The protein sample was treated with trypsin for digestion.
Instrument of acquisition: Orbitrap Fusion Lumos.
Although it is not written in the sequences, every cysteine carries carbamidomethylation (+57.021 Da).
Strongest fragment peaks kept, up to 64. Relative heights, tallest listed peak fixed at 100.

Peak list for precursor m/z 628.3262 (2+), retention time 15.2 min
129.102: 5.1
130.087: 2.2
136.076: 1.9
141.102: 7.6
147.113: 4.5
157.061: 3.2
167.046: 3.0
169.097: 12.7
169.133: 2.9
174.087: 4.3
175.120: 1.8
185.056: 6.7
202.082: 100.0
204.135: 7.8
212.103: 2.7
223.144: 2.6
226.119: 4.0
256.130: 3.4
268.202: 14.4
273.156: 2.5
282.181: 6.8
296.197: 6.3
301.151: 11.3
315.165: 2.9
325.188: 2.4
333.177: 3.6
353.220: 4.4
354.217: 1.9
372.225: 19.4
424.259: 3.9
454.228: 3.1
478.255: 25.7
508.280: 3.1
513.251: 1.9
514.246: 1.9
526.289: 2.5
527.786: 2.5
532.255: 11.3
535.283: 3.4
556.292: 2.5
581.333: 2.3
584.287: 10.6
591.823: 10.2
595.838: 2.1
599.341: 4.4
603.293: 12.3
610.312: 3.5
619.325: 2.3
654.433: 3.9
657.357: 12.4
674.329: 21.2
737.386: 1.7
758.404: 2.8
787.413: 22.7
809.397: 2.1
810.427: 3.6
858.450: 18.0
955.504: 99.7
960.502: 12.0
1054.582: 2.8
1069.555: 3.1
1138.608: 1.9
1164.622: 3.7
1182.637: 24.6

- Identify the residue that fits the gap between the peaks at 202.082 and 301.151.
  The spacing of 99.069 matches valine (V), whose residue mass is 99.068.

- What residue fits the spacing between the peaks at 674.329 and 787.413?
  The interval measures 113.084 and matches leucine or isoleucine (L/I), residue mass 113.084.

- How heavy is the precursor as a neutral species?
  1254.638 Da, the result of (m/z minus 1.00728) times 2.

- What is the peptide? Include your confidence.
  SNVPALAACPQK, probability 99%

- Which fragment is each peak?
  b2 (202.082), y9 (955.504), y9^2+ (478.255), y7 (787.413), y6 (674.329), y3 (372.225), y8 (858.450), internal-PA (169.097), y5 (603.293), b3 (301.151), y4 (532.255), internal-PALAAC (584.287), internal-PA-28 (141.102), internal-PAL (282.181), b2-17 (185.056), y1-18 (129.102), y1 (147.113), internal-PALA (353.220), a2 (174.087), internal-PQ (226.119), internal-PALAA (424.259), y10^2+ (527.786), a3 (273.156), p-18^2+ (619.325), y1-17 (130.087), y3-18 (354.217), y4-18 (514.246)

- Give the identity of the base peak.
  m/z 202.082 is b2: the first 2 residues (SN), charge 1+.

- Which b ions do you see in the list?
  b2 and b3.

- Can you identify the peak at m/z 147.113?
  The peak at m/z 147.113 is y1: the last residue (K), charge 1+.

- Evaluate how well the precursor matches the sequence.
  Theoretical m/z = 628.3268, thus error = -1.0 ppm.